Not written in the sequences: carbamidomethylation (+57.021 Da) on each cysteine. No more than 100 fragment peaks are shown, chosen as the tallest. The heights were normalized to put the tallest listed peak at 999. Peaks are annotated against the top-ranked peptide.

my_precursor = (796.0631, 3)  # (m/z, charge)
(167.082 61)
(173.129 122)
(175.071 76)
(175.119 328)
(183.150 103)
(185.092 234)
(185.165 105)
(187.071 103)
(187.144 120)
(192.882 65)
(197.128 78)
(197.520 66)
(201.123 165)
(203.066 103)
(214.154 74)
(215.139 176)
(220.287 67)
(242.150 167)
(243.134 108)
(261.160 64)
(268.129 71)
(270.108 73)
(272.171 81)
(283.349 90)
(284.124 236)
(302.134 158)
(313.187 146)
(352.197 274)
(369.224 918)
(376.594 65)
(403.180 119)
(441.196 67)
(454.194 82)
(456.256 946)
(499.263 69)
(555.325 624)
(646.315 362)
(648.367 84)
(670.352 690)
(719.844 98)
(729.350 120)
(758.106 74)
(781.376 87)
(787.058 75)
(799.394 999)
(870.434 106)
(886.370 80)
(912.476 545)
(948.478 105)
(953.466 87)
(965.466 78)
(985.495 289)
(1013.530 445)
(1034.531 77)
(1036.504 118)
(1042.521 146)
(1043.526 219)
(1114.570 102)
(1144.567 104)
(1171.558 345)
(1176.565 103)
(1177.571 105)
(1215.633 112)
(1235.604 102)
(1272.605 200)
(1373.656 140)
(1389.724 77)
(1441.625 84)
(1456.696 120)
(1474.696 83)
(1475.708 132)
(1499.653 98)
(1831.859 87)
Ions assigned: 175.119 is y1 +R; 272.171 is y2 +P; 369.224 is y3 +P; 456.256 is y4 +S; 555.325 is y5 +V; 670.352 is y6 +D; 799.394 is y7 +E; 912.476 is y8 +L; 1013.530 is y9 +T; 1114.570 is y10 +T; 203.066 is b2 +DS; 302.134 is b3 +V; 403.180 is b4 +T; 646.315 is b6 +SR; 985.495 is b9 +PLE; 1042.521 is b10 +G; 1171.558 is b11 +E; 1272.605 is b12 +T; 1373.656 is b13 +T; 1474.696 is b14 +T; 1831.859 is b17 +LED; 352.197 is y3-NH3; 781.376 is y7-H2O; 284.124 is b3-H2O; 1456.696 is b14-H2O; 175.071 is a2; 167.082 is internal SP-H2O; 173.129 is internal VT-CO; 185.092 is internal SP; 187.071 is internal EG; 187.144 is internal TL-CO; 197.128 is internal TL-H2O; 201.123 is internal VT; 215.139 is internal TL; 243.134 is internal LE; 1475.708 is b14 isotope
Putative peptide: DSVTSRPLEGETTTLEDVSPPR, probability 0.99
Mods: none
Precursor mass error: +0.6 ppm
Matched intensity: 74%
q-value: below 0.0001
From protein: Fibronectin (fn1b, A0A8C4NUH6)
Location: 1887-1908
Taxon: Dicentrarchus labrax
Precursor neutral mass: 2385.167 Da

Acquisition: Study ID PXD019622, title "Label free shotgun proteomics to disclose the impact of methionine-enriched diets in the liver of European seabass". The origin of the sample is Dicentrarchus labrax. Recorded for this sample: material: liver; time: 85 days of feeding. Peptides were generated by digestion with trypsin. Spectrometer: Q Exactive.